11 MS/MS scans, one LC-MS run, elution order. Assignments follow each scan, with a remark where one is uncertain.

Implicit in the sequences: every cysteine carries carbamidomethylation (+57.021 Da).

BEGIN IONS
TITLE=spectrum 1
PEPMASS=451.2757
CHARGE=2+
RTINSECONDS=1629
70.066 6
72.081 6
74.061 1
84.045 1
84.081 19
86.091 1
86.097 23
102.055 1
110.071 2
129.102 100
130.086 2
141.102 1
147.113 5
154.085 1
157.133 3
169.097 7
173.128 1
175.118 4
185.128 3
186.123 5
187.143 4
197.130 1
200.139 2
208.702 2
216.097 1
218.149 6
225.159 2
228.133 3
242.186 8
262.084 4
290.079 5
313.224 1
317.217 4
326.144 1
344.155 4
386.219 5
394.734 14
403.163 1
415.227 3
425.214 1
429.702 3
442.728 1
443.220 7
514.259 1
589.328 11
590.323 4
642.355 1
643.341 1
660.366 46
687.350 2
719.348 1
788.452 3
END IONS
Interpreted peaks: 147.113 [y1 +K], 218.149 [y2 +A], 317.217 [y3 +V], 589.328 [y6 +GSQ], 660.366 [y7 +A], 788.452 [y8 +K], 394.734 [y8++], 242.186 [b2 +LK], 313.224 [b3 +A], 129.102 [y1-H2O], 130.086 [y1-NH3], 200.139 [y2-H2O], 642.355 [y7-H2O], 643.341 [y7-NH3], 386.219 [y8-NH3++], 225.159 [b2-NH3], 216.097 [AGS internal], 344.155 [AGSQ internal], 72.081 [immonium V], 84.045 [immonium Q-NH3], 84.081 [immonium K-NH3], 86.097 [immonium L/I]
Possible sequences:
- LKAGSQVAK - 99%
Mods: none | Mass error: -2.7 ppm | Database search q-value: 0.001

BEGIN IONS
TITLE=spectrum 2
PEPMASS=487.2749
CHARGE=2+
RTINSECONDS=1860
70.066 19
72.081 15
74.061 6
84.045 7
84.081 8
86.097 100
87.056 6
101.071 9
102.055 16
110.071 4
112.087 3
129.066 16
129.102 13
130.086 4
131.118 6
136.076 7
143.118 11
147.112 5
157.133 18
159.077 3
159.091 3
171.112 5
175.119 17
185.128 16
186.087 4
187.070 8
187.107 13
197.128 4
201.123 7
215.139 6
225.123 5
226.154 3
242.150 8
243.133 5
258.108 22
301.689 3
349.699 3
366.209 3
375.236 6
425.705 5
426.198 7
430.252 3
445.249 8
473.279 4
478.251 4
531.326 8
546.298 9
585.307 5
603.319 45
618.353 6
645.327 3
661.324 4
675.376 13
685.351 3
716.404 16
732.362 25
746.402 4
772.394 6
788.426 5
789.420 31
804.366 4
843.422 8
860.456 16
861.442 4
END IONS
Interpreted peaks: 175.119 [y1 +R], 375.236 [y3 +TV], 531.326 [y5 +GV], 618.353 [y6 +S], 675.376 [y7 +G], 789.420 [y8 +N], 860.456 [y9 +A], 185.128 [b2 +IA], 772.394 [y8-NH3], 843.422 [y9-NH3], 426.198 [b5-NH3], 157.133 [a2], 186.087 [AN internal], 201.123 [VT internal], 72.081 [immonium V], 74.061 [immonium T], 86.097 [immonium L/I], 87.056 [immonium N], 112.087 [immonium R-NH3]
Possible sequences:
- IANGSGVTVR - 99%
Mods: none | Mass error: +0.0 ppm | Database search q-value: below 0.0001
Probably mixed in: AGLADGSVQR [z=2] - 129.066 [b2], 242.150 [b3], 546.298 [y5], 661.324 [y6], 732.362 [y7]

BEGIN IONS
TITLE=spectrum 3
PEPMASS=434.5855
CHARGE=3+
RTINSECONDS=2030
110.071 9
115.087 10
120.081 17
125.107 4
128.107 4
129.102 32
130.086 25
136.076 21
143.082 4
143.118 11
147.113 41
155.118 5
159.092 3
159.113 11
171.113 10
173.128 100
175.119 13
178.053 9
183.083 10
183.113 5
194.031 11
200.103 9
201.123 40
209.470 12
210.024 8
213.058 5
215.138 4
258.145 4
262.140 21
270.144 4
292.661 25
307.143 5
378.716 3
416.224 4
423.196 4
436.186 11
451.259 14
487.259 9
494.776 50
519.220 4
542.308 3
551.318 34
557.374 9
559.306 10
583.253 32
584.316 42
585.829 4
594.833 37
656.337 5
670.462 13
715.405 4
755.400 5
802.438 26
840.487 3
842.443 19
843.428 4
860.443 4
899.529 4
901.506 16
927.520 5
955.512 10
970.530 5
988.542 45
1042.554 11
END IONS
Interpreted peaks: 147.113 [y1 +K], 262.140 [y2 +D], 559.306 [y5 +PTV], 715.405 [y6 +R], 802.438 [y7 +S], 901.506 [y8 +V], 451.259 [y8++], 988.542 [y9 +S], 494.776 [y9++], 551.318 [y10++ +L], 594.833 [y11++ +S], 201.123 [b2 +LS], 840.487 [b8], 129.102 [y1-H2O], 130.086 [y1-NH3], 970.530 [y9-H2O], 542.308 [y10-H2O++], 585.829 [y11-H2O++], 183.113 [b2-H2O], 173.128 [a2]
Possible sequences:
- LSLSVSRPTVDK - 99%
Mods: none | Mass error: -0.3 ppm | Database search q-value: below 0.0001

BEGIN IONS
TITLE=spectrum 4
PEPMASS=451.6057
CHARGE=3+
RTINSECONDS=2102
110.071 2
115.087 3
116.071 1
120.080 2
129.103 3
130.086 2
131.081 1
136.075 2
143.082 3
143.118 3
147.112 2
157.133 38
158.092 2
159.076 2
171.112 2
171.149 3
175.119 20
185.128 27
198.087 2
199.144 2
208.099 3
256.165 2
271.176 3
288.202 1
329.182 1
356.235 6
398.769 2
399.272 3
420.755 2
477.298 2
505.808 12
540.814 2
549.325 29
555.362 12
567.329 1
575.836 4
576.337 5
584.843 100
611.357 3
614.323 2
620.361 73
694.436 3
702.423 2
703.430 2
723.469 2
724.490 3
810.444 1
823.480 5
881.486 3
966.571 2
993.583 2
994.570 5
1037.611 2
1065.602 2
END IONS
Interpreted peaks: 175.119 [y1 +R], 288.202 [y2 +I], 555.362 [y5 +PAV], 356.235 [y6++ +R], 420.755 [y7++ +E], 477.298 [y8++ +L], 505.808 [y9++ +G], 549.325 [y10++ +S], 584.843 [y11++ +A], 620.361 [y12++ +A], 185.128 [b2 +LA], 256.165 [b3 +A], 1065.602 [b11], 158.092 [y1-NH3], 271.176 [y2-NH3], 694.436 [y6-NH3], 823.480 [y7-NH3], 993.583 [y9-NH3], 540.814 [y10-NH3++], 575.836 [y11-H2O++], 611.357 [y12-H2O++], 157.133 [a2], 1037.611 [a11], 115.087 [AA-CO internal], 131.081 [AS-CO internal], 143.082 [AA internal], 143.118 [GL-CO internal], 159.076 [AS internal], 171.112 [GL internal], 329.182 [ASGL internal], 576.337 [y11-H2O++ isotope]
Possible sequences:
- LAASGLERPAVIR - 99%
Mods: none | Mass error: +1.2 ppm | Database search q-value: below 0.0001

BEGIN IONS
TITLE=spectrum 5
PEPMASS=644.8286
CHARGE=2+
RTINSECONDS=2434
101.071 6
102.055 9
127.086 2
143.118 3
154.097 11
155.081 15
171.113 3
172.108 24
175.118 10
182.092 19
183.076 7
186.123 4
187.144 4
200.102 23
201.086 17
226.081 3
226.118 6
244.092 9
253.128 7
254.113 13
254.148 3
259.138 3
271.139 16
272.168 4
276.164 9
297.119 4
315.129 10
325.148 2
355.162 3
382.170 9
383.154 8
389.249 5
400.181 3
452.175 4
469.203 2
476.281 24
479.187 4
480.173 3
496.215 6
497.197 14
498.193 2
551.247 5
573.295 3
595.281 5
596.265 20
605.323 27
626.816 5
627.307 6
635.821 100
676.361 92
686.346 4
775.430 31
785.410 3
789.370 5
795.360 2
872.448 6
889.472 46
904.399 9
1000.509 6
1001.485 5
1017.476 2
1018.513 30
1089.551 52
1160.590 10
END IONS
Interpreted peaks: 175.118 [y1 +R], 276.164 [y2 +T], 389.249 [y3 +L], 476.281 [y4 +S], 605.323 [y5 +E], 676.361 [y6 +A], 775.430 [y7 +V], 889.472 [y8 +N], 1018.513 [y9 +E], 1089.551 [y10 +A], 1160.590 [y11 +A], 200.102 [b2 +QA], 271.139 [b3 +A], 400.181 [b4 +E], 259.138 [y2-NH3], 872.448 [y8-NH3], 1000.509 [y9-H2O], 1001.485 [y9-NH3], 182.092 [b2-H2O], 183.076 [b2-NH3], 253.128 [b3-H2O], 254.113 [b3-NH3], 382.170 [b4-H2O], 383.154 [b4-NH3], 496.215 [b5-H2O], 497.197 [b5-NH3], 595.281 [b6-H2O], 596.265 [b6-NH3], 795.360 [b8-H2O], 101.071 [a1], 172.108 [a2], 635.821 [precursor-H2O++], 143.118 [VA-CO internal], 171.113 [VA internal], 201.086 [AE internal], 226.081 [EN-H2O internal], 244.092 [EN internal], 297.119 [AEN-H2O internal], 315.129 [AEN internal], 102.055 [immonium E]
Possible sequences:
- QAAENVAESLTR - 99%
Mods: none | Mass error: +0.6 ppm | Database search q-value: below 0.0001

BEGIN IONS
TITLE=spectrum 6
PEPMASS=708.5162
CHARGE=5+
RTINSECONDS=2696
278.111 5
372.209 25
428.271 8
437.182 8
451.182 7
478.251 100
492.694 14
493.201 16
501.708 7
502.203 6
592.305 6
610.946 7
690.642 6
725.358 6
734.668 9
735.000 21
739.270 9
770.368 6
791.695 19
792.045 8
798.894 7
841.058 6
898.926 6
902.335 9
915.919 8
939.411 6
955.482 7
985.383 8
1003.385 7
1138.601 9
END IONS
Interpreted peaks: 428.271 [y3 +RPR], 372.209 [y6++ +SID], 955.482 [y8 +PD], 478.251 [y8++], 592.305 [y10++ +ID], 725.358 [y12++ +HE], 798.894 [y13++ +F], 915.919 [y15++ +SM(+15.99)], 610.946 [y15+++], 734.668 [y18+++ +NEQ], 739.270 [b7-NH3], 902.335 [b8-NH3], 451.182 [b8-H2O++], 1003.385 [b9-NH3], 501.708 [b9-H2O++], 502.203 [b9-NH3++], 278.111 [NY internal], 735.000 [y18+++ isotope]
Possible sequences:
- QFDGHGNYTFGLNEQSM(+15.99)FHEIDPDSIDRPR - 90%
Mods: oxidation on M17 | Mass error: -5.6 ppm | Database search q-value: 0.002

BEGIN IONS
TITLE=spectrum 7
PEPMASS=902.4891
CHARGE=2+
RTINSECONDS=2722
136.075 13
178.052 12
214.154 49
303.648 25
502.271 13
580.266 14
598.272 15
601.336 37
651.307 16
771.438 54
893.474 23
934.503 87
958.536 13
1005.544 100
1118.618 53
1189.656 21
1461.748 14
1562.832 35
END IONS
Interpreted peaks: 502.271 [y5], 601.336 [y6 +V], 771.438 [y8 +GI], 934.503 [y9 +Y], 1005.544 [y10 +A], 1118.618 [y11 +L], 1189.656 [y12 +A], 1461.748 [y15 +GNT], 1562.832 [y16 +T], 598.272 [b6-NH3], 214.154 [a2], 893.474 [precursor-H2O++], 136.075 [immonium Y]
Possible sequences:
- QITGNTALAYGIVAAGQR - 90%
Mods: none | Mass error: -0.1 ppm | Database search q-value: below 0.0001

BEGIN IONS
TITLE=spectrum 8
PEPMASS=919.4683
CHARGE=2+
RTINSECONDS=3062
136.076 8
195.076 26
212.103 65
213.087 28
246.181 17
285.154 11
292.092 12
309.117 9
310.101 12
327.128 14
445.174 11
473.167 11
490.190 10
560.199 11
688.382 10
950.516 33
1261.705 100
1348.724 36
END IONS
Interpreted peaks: 246.181 [y2 +VK], 688.382 [y6], 950.516 [y8 +YV], 1261.705 [y11 +PTL], 1348.724 [y12 +S], 212.103 [b2 +NP], 327.128 [b3 +D], 490.190 [b4 +Y], 195.076 [b2-NH3], 309.117 [b3-H2O], 310.101 [b3-NH3], 473.167 [b4-NH3], 560.199 [b5-NH3], 213.087 [PD internal], 136.076 [immonium Y]
Possible sequences:
- NPDYSPTLYVDDLVVK - 90%
Mods: none | Mass error: +4.1 ppm | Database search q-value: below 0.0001

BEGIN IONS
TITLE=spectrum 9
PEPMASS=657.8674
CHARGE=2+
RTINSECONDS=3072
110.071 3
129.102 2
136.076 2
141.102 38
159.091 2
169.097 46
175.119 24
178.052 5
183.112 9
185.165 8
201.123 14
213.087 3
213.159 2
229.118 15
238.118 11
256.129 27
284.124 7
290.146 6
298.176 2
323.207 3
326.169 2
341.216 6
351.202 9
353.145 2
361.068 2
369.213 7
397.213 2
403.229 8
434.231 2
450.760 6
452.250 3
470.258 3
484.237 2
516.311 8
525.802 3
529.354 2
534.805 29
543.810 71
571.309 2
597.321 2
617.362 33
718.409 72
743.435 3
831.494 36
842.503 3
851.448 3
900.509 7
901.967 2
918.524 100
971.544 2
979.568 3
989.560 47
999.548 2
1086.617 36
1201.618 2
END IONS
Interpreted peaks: 175.119 [y1 +R], 290.146 [y2 +D], 403.229 [y3 +I], 516.311 [y4 +L], 617.362 [y5 +T], 718.409 [y6 +T], 831.494 [y7 +L], 918.524 [y8 +S], 989.560 [y9 +A], 1086.617 [y10 +P], 543.810 [y10++], 229.118 [b2 +LD], 326.169 [b3 +P], 397.213 [b4 +A], 484.237 [b5 +S], 597.321 [b6 +L], 900.509 [y8-H2O], 450.760 [y8-H2O++], 971.544 [y9-H2O], 534.805 [y10-H2O++], 201.123 [a2], 298.176 [a3], 369.213 [a4], 141.102 [PA-CO internal], 169.097 [PA internal], 213.087 [DP internal], 238.118 [PAS-H2O internal], 256.129 [PAS internal], 284.124 [DPA internal], 470.258 [PASLT internal], 571.309 [PASLTT internal]
Possible sequences:
- LDPASLTTLIDR - 99%
Mods: none | Mass error: +0.9 ppm | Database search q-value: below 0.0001

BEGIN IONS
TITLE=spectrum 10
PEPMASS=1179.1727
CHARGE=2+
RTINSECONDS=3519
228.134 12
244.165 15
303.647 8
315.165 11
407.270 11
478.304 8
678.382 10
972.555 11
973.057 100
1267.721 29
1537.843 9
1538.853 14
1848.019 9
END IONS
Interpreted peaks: 244.165 [y2 +PK], 1537.843 [y15], 972.555 [y19++], 228.134 [b3 +GVA], 1538.853 [y15 isotope]
Possible sequences:
- GVAVSPPLVAAEPELDLLSAALPK - 60%

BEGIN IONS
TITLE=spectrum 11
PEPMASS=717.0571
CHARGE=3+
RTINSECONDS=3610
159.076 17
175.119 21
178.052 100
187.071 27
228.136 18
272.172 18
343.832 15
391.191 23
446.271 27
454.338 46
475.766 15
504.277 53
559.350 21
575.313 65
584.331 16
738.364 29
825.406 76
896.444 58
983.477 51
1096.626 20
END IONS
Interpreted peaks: 175.119 [y1 +R], 391.191 [y3 +SE], 504.277 [y4 +L], 575.313 [y5 +A], 825.406 [y7 +SY], 896.444 [y8 +A], 983.477 [y9 +S], 454.338 [b4], 159.076 [AS internal], 187.071 [GE internal]
Possible sequences:
- KLVLPSIASGEASASYALSER - 90%
Mods: none | Mass error: +3.2 ppm | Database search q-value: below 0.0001

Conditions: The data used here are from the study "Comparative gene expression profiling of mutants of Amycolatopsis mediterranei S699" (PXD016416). Origin (species): Amycolatopsis mediterranei S699. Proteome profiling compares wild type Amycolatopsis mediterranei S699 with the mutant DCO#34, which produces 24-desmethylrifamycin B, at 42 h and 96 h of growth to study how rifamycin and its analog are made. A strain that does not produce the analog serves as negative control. The sample: material: cells. The protease here was trypsin. Source instrument: Q Exactive.